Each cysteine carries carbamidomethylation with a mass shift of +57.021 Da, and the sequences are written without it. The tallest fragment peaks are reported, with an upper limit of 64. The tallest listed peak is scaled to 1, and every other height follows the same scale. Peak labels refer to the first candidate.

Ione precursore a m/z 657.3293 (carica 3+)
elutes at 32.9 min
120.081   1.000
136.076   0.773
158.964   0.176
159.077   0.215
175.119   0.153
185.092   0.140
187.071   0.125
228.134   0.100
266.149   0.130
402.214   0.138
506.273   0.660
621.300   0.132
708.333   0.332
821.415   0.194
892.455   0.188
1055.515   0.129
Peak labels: {"immonium F": 120.08, "immonium Y": 136.08, "a2": 159.08, "y1": 175.12, "internal-PS": 185.09, "b2": 187.07, "internal-GGL": 228.13, "y3-17": 402.21, "y4": 506.27, "y5": 621.30, "y6": 708.33, "y7": 821.42, "y8": 892.46, "y9": 1055.52}
Hits:
1. DAFGGLAPSVYALSDSPFR [probable]
Mods: none; Monoisotopic mass: 1968.9581 Da; Error: +4.0 ppm; Cleavages seen: 8 of 18; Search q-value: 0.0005; Precursor neutral mass: 1968.966 Da; Order taken from the database: D1-A2, F3-V10, S16-F18

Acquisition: Proteolytic enzyme: trypsin. Spectra from Q Exactive.